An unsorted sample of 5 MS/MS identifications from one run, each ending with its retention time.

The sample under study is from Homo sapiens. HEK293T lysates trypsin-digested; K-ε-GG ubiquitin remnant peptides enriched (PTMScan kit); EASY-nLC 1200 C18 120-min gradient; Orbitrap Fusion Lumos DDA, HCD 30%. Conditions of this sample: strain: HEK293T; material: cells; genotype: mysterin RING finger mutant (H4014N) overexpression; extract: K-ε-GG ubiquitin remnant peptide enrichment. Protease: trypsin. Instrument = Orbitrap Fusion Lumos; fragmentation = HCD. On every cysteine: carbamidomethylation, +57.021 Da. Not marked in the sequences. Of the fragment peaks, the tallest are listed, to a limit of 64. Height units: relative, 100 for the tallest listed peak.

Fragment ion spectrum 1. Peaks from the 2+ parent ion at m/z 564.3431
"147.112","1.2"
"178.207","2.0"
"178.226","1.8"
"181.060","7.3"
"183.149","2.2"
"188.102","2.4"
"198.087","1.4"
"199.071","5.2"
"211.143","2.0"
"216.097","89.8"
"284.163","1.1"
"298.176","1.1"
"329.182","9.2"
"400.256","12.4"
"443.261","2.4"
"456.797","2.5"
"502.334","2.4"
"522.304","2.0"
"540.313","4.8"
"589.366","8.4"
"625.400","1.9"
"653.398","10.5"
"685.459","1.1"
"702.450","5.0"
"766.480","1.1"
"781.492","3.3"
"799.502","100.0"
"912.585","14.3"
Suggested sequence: SQIPLSK(+114.04)IK, probability 0.98
Annotated peaks: 147.112 y1, 183.149 int. IP-CO, 188.102 a2, 198.087 b2-H2O, 199.071 b2-NH3, 211.143 int. IP, 216.097 b2, 298.176 int. PLS, 329.182 b3, 400.256 y6(2+), 443.261 int. LSK(+114.04), 456.797 y7(2+), 502.334 y3, 540.313 int. PLSK(+114.04), 589.366 y4, 653.398 int. PLSK(+114.04)I, 702.450 y5, 781.492 y6-H2O, 799.502 y6, 912.585 y7
Elution time: 47.2 minutes

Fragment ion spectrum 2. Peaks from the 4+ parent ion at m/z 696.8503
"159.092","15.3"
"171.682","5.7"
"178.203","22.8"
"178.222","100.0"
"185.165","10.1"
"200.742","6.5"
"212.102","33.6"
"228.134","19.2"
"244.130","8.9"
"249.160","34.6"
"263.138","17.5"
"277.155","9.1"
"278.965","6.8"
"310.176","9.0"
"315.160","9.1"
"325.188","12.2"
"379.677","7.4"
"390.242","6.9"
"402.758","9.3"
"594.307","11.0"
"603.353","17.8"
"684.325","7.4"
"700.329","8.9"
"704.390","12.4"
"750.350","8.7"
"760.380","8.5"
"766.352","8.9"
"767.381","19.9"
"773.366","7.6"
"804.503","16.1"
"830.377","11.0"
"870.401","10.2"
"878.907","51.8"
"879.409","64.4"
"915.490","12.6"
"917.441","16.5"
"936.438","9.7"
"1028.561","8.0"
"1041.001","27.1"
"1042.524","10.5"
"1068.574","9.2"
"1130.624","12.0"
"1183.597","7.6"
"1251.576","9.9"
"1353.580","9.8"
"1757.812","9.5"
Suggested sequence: YILNVTPNLPNFFEK(+114.04)NGDFHYK, probability 0.99
Annotated peaks: 249.160 a2, 277.155 b2, 310.176 y2, 325.188 int. PNL, 390.242 b3, 594.307 y4, 603.353 b5, 704.390 b6, 766.352 y6, 773.366 y11(2+), 830.377 y12(2+), 870.401 y13-NH3(2+), 878.907 y13(2+), 879.409 y13(2+) isotope, 915.490 b8, 1028.561 b9, 1041.001 y16(2+), 1251.576 y9
Elution time: 87.5 minutes

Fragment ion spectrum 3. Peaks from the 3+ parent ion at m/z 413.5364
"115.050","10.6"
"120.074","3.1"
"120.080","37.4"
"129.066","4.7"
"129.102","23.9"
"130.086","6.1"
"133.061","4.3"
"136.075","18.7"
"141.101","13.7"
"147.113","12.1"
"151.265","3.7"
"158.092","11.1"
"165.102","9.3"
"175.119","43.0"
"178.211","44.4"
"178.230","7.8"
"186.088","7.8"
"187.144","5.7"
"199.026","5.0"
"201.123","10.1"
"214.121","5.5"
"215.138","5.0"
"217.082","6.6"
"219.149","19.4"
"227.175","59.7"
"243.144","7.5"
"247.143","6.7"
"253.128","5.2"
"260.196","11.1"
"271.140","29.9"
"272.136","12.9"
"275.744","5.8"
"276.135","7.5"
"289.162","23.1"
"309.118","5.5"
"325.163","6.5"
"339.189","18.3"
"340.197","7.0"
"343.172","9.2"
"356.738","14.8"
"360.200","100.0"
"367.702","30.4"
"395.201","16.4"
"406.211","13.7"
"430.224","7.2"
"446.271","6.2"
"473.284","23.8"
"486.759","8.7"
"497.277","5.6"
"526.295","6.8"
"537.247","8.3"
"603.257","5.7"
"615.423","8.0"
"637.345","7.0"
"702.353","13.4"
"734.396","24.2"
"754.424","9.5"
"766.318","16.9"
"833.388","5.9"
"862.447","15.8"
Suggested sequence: YK(+114.04)MGGDIANR, probability 0.99
Annotated peaks: 136.075 imm(Y), 158.092 y1-NH3, 175.119 y1, 272.136 y2-NH3, 289.162 y2, 343.172 y3-NH3, 360.200 y3, 406.211 b2, 473.284 y4, 537.247 b3, 702.353 y7, 766.318 b6, 833.388 y8
Elution time: 41.1 minutes

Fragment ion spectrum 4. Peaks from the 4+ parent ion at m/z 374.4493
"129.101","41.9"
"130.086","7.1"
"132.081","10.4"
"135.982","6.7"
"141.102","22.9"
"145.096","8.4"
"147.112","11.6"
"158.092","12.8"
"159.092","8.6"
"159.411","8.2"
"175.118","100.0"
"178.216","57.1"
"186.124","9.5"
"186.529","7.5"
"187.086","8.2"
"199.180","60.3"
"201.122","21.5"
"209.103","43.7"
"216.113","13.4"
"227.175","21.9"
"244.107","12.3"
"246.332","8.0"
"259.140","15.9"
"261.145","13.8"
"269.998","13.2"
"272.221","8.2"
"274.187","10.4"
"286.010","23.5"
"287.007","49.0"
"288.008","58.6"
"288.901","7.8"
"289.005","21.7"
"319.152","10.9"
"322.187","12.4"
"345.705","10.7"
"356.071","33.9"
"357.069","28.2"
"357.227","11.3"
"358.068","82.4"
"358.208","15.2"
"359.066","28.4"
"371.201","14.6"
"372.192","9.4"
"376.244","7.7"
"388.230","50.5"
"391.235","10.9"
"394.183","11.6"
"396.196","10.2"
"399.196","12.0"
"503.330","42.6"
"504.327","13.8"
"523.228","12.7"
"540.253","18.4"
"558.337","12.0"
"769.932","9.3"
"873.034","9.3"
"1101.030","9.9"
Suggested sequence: HAQGEK(+114.04)TAGINVR, probability 0.99
Annotated peaks: 158.092 y1-NH3, 175.118 y1, 209.103 b2, 274.187 y2, 319.152 b3-H2O, 371.201 y3-NH3, 388.230 y3, 394.183 b4, 523.228 b5, 558.337 y5
Elution time: 34.6 minutes

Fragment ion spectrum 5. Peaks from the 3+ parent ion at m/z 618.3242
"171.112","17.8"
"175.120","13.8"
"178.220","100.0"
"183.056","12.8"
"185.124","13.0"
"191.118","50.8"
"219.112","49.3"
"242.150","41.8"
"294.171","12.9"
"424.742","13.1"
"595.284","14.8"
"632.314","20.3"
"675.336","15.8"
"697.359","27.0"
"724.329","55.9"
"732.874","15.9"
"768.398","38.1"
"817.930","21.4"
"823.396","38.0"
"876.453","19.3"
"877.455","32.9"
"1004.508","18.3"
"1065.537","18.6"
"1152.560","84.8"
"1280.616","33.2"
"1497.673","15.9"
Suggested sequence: FAVAALQSK(+114.04)VEQYER, probability 0.99
Annotated peaks: 171.112 int. AV, 175.120 y1, 191.118 a2, 219.112 b2, 242.150 int. LQ, 595.284 y4, 697.359 y10(2+), 724.329 y5, 732.874 y11(2+), 768.398 y12(2+), 817.930 y13(2+), 823.396 y6, 1065.537 y7, 1152.560 y8, 1280.616 y9
Elution time: 72.5 minutes